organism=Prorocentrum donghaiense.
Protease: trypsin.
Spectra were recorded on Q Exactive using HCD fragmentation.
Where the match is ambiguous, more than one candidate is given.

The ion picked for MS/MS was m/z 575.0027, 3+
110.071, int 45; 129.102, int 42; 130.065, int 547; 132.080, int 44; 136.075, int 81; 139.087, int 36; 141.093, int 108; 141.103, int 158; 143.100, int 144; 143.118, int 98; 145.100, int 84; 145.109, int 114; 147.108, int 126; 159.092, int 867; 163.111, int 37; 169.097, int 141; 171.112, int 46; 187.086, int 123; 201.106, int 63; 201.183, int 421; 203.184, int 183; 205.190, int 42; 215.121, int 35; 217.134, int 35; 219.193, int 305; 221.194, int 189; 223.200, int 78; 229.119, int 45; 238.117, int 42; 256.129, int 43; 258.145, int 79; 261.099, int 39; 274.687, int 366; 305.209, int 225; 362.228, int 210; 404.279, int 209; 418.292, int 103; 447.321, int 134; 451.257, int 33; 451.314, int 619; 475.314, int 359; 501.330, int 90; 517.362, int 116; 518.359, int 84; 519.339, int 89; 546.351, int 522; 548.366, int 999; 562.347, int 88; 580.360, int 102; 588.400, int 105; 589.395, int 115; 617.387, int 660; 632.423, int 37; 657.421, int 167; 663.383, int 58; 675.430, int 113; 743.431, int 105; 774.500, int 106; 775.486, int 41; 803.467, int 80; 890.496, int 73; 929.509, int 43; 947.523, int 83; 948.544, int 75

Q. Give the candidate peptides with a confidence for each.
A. (itraq8)-GLAAWSGLDPK(itraq8)
P(correct): 99%

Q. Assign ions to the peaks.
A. y1 = 451.314; y2 = 548.366; y2^2+ = 274.687; b1 = 362.228; b2 = 475.314; b3 = 546.351; b4 = 617.387; b5 = 803.467; b6 = 890.496; b7 = 947.523; b7-H2O = 929.509; a2 = 447.321; a3 = 518.359; a4 = 589.395; internal-GL-CO = 143.118; internal-GL = 171.112; internal-SGL = 258.145; Imm-W = 159.092; tag ion = 305.209

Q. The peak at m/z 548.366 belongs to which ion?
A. Identity of m/z 548.366: y2 - the last 2 residues (PK), charge 1+.

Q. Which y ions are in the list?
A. y1 and y2.